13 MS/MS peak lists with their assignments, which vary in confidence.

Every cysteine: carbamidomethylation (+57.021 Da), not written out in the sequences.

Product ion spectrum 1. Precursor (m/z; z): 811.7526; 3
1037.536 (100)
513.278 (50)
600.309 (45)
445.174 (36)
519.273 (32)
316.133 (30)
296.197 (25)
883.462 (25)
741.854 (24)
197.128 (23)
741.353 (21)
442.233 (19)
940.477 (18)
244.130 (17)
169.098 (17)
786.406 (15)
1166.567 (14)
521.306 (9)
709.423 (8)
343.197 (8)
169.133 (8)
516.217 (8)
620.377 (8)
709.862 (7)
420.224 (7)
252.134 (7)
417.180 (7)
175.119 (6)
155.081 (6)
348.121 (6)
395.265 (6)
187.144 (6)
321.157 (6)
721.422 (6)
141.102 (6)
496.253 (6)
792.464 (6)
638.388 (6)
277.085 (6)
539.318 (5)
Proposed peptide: AATPVVVTAAAPAM(+15.99)EPGPSVSPGPSR 0.90
Molecular formula: C105H173N29O35S
Species: Mus musculus
Fragment ions:
| m/z | ion |
|---|---|
| 175.119 | y1 |
| 513.278 | y5 |
| 600.309 | y6 |
| 786.406 | y8 |
| 883.462 | y9 |
| 442.233 | y9 2+ |
| 940.477 | y10 |
| 1037.536 | y11 |
| 519.273 | y11 2+ |
| 1166.567 | y12 |
| 741.353 | y15 2+ |
| 244.130 | b3 |
| 539.318 | b6 |
| 638.388 | b7 |
| 496.253 | y5-NH3 |
| 521.306 | b6-H2O |
| 620.377 | b7-H2O |
| 721.422 | b8-H2O |
| 792.464 | b9-H2O |
| 141.102 | AP-CO internal |
| 155.081 | PG internal |
| 169.098 | AP internal |
| 169.133 | PV-CO internal |
| 197.128 | PV internal |
| 252.134 | PGP internal |
| 277.085 | M(+15.99)E internal |
| 296.197 | PVV internal |
| 316.133 | PAM(+15.99) internal |
| 343.197 | VTAA internal |
| 348.121 | AM(+15.99)E internal |
| 395.265 | PVVV internal |
| 445.174 | PAM(+15.99)E internal |
| 741.854 | y15 2+ M+1 |

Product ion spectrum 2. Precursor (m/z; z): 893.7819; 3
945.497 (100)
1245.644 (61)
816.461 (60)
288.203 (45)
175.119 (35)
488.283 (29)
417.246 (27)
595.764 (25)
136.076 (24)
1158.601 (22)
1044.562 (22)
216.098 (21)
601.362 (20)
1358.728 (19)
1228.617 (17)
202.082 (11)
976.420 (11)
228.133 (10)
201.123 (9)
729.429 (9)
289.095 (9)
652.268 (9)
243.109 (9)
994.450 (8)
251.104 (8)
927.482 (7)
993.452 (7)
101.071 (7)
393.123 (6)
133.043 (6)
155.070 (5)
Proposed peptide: YSCQLNQVQSLISNVESQLAEIR 0.99
Molecular formula: C113H187N33O40S
Fragment ions:
| m/z | ion |
|---|---|
| 175.119 | y1 |
| 288.203 | y2 |
| 417.246 | y3 |
| 488.283 | y4 |
| 601.362 | y5 |
| 729.429 | y6 |
| 816.461 | y7 |
| 945.497 | y8 |
| 1044.562 | y9 |
| 1158.601 | y10 |
| 1245.644 | y11 |
| 1358.728 | y12 |
| 251.104 | b2 |
| 652.268 | b5 |
| 993.452 | b8 |
| 927.482 | y8-H2O |
| 1228.617 | y11-NH3 |
| 393.123 | b3-H2O |
| 976.420 | b8-NH3 |
| 201.123 | SL internal |
| 202.082 | SN internal |
| 216.098 | QS internal |
| 228.133 | LN internal |
| 243.109 | NQ internal |
| 289.095 | CQ internal |
| 101.071 | Imm-Q |
| 133.043 | Imm-C(cam) |
| 136.076 | Imm-Y |
| 994.450 | b8 M+1 |

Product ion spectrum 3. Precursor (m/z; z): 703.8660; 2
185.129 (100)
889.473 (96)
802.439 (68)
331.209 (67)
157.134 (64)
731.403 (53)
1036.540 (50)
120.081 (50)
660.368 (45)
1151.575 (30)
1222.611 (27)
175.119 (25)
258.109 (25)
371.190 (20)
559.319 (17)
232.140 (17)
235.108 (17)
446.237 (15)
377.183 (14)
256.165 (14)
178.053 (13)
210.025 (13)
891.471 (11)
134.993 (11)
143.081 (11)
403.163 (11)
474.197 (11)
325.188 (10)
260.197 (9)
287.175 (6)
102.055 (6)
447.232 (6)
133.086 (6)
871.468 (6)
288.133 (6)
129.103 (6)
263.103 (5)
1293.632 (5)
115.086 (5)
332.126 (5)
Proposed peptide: LAADFSAATLDVGR 0.99
Molecular formula: C61H99N17O21
Species: Mus musculus
Fragment ions:
| m/z | ion |
|---|---|
| 175.119 | y1 |
| 232.140 | y2 |
| 331.209 | y3 |
| 446.237 | y4 |
| 559.319 | y5 |
| 660.368 | y6 |
| 731.403 | y7 |
| 802.439 | y8 |
| 889.473 | y9 |
| 1036.540 | y10 |
| 1151.575 | y11 |
| 1222.611 | y12 |
| 1293.632 | y13 |
| 185.129 | b2 |
| 256.165 | b3 |
| 371.190 | b4 |
| 871.468 | y9-H2O |
| 157.134 | a2 |
| 115.086 | AA-CO internal |
| 143.081 | AA internal |
| 235.108 | FS internal |
| 258.109 | AAD internal |
| 263.103 | DF internal |
| 377.183 | FSAA internal |
| 120.081 | Imm-F |

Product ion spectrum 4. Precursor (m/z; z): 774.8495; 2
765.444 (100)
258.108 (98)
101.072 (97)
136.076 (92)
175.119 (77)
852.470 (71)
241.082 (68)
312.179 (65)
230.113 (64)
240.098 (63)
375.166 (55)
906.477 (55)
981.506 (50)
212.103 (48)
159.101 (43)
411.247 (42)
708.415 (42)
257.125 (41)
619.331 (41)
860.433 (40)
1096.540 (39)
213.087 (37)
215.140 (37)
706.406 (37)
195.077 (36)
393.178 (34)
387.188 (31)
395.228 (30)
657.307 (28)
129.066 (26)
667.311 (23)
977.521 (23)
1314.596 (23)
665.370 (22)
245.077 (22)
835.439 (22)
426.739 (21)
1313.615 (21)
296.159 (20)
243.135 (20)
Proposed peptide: no peptide assigned

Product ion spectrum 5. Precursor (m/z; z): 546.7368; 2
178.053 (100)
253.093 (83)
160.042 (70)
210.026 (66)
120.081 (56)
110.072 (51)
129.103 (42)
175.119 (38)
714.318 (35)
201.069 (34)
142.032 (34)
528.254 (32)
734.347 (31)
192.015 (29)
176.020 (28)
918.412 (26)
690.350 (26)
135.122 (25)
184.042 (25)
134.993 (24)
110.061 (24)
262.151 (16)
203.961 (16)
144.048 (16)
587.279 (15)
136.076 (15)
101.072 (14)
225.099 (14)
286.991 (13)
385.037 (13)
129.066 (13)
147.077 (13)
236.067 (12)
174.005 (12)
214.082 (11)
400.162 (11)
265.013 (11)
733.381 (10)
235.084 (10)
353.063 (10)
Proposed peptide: none found

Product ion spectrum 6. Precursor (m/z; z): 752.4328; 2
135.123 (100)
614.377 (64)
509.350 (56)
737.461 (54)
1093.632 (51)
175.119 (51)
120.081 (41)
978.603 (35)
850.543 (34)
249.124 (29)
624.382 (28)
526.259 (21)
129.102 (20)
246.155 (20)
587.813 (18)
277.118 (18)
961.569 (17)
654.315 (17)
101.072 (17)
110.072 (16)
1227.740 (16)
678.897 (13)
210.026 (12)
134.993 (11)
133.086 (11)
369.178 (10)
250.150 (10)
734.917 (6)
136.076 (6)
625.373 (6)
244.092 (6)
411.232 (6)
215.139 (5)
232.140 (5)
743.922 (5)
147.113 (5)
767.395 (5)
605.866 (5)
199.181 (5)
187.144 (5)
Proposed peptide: no confident match

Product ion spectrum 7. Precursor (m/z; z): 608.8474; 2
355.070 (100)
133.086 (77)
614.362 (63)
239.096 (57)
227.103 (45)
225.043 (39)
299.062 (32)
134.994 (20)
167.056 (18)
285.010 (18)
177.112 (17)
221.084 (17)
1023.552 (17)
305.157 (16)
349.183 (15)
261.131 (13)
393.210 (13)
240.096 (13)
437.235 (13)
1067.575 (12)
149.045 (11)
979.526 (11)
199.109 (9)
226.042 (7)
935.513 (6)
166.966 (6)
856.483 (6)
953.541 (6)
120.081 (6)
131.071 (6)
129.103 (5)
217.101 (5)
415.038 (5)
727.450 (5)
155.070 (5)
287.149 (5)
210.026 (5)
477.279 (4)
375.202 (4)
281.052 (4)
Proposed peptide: unknown

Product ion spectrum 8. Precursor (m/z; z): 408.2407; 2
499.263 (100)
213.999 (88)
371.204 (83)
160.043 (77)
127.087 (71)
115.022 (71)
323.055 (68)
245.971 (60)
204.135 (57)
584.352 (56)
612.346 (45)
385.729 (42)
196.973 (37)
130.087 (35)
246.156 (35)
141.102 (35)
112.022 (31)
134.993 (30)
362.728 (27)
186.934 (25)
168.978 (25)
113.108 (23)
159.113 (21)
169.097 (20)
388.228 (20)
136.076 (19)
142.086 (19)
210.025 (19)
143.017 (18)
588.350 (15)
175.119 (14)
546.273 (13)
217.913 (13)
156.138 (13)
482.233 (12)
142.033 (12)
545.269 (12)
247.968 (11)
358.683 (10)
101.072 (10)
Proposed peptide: unidentified

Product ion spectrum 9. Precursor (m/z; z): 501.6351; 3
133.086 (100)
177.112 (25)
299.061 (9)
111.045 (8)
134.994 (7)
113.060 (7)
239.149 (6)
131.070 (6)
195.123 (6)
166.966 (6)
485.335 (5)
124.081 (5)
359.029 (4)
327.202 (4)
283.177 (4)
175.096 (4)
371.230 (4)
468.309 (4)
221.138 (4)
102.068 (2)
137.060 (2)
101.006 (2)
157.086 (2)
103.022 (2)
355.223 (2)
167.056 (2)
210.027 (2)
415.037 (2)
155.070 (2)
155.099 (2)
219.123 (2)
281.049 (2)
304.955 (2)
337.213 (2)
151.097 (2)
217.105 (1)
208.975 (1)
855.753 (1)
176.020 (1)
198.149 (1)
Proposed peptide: none found

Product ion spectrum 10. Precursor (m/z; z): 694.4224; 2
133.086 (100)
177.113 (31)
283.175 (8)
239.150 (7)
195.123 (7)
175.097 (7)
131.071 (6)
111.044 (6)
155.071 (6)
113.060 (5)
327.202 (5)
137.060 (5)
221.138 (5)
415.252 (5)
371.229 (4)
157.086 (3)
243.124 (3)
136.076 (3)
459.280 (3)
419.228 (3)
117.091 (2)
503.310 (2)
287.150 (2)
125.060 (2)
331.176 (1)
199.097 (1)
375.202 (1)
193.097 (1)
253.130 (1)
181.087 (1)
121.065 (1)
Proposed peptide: unassigned

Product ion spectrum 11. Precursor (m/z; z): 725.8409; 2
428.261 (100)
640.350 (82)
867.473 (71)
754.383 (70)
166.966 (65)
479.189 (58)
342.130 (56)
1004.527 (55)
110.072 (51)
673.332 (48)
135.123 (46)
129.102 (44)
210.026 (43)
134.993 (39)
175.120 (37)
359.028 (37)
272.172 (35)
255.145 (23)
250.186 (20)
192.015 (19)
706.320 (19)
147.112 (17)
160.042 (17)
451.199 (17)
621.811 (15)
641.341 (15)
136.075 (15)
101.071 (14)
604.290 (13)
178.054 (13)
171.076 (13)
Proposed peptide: unidentified

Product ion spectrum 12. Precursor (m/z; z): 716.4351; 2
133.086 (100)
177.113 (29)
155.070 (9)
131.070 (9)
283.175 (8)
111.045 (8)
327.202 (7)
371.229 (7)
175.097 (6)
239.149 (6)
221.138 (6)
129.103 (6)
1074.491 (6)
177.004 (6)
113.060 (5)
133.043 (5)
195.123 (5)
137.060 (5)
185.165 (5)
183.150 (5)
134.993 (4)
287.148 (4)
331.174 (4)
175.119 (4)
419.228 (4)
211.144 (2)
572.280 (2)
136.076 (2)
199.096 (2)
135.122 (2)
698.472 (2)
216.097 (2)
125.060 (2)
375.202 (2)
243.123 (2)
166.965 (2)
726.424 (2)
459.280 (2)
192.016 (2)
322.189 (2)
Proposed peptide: no reliable match

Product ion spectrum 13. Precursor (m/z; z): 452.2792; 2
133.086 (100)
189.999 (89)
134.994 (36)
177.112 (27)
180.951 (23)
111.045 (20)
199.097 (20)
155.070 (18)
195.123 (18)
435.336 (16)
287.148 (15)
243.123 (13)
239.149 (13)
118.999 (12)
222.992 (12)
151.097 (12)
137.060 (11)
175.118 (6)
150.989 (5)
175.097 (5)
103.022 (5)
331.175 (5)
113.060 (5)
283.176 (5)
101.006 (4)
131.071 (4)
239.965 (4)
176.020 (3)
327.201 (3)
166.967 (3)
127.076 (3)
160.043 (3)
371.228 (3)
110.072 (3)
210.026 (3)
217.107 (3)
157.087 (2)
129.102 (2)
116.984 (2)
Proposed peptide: none found

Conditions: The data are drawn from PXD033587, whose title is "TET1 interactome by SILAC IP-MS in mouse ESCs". Derived from Mus musculus. Recorded for this sample: material: embryonic stem cells; silac mix: Tet1 FLAG IP (light) vs empty vector IP (heavy). Peptides were produced with trypsin as the protease. Instrument: LTQ Orbitrap Velos, HCD.